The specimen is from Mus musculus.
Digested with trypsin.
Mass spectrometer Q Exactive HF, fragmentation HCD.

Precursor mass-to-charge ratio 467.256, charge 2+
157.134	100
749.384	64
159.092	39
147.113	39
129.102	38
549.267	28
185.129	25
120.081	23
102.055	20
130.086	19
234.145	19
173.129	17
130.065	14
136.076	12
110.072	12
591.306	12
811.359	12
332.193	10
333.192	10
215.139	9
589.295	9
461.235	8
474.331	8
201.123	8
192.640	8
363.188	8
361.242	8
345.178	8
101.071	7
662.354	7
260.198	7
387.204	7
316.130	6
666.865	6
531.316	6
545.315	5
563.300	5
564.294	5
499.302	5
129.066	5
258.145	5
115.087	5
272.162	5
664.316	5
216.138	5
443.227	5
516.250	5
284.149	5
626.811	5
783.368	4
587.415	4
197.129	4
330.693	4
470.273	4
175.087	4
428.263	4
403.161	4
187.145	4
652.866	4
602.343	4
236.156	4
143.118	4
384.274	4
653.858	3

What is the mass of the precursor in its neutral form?
932.497 Da, calculated as (m/z − 1.00728) × 2.

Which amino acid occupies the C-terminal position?
Lysine (K).

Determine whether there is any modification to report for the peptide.
None to report.

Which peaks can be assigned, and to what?
157.134 (a2) | 749.384 (y6) | 159.092 (Imm-W) | 147.113 (y1) | 129.102 (y1-H2O) | 549.267 (y4) | 185.129 (b2) | 102.055 (Imm-E) | 130.086 (y1-NH3) | 234.145 (y2) | 173.129 (IS-CO internal) | 201.123 (IS internal) | 363.188 (y3) | 345.178 (y3-H2O) | 662.354 (y5) | 387.204 (SIW internal) | 316.130 (WE internal) | 272.162 (b3) | 403.161 (WES internal)

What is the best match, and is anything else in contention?
AISIWESK
Reliability: high, 99%

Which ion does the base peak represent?
The identity of the m/z 157.134 peak is a2: the first 2 residues (AI), charge 1+, minus CO.

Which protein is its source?
5'(3')-deoxyribonucleotidase, mitochondrial (Nt5m, Q8VCE6), residues 84 to 91.

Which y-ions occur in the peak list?
y1, y2, y3, y4, y5 and y6.